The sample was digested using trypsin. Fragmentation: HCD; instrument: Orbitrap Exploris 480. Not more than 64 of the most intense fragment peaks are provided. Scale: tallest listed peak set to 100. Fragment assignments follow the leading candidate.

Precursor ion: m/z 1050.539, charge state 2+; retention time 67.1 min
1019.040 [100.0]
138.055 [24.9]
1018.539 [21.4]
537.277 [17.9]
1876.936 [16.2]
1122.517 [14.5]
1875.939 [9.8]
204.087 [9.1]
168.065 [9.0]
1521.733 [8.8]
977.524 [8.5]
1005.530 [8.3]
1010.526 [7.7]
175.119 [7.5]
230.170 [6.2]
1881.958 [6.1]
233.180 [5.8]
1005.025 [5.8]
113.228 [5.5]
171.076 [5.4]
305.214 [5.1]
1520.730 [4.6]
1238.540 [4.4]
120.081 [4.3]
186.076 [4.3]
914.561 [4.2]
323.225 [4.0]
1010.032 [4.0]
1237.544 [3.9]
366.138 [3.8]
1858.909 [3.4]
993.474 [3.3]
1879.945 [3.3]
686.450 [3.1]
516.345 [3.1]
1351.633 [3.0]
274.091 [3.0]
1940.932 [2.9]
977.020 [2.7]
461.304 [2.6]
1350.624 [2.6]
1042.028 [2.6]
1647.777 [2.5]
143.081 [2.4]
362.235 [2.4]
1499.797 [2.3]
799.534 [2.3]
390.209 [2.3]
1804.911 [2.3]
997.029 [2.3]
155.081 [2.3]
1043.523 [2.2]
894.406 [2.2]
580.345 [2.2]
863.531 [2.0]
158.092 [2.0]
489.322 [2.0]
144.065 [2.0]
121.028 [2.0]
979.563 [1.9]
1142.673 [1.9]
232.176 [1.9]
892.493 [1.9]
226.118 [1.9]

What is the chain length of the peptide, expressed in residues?
15 residues.

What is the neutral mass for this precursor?
Computed: 2099.063 Da. Method: (m/z − 1.00728) × 2.

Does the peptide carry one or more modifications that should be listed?
Yes - oxidation on M1 and a TMTpro tag on K2.

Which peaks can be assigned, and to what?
[(120.081, "immonium F"), (158.092, "y1-NH3"), (175.119, "y1"), (305.214, "whole tag"), (390.209, "y3"), (516.345, "b2-CH4SO"), (537.277, "y4"), (580.345, "b2"), (686.450, "b4-CH4SO"), (799.534, "b5-CH4SO"), (863.531, "b5"), (894.406, "y7"), (914.561, "b6-CH4SO"), (977.020, "y14++"), (993.474, "y8"), (1018.539, "precursor-CH4SO++"), (1042.028, "precursor-NH3++"), (1122.517, "y9"), (1142.673, "b8-CH4SO"), (1237.544, "y10"), (1238.540, "y10 M+1"), (1350.624, "y11"), (1351.633, "y11 M+1"), (1499.797, "b11-CH4SO"), (1520.730, "y13")]

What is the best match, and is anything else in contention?
M(+15.99)K(+304.21)GLIDEVNQDFTNR, 99%

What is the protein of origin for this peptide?
Fibrinogen alpha chain (FGA, P02671), residues 70 to 84.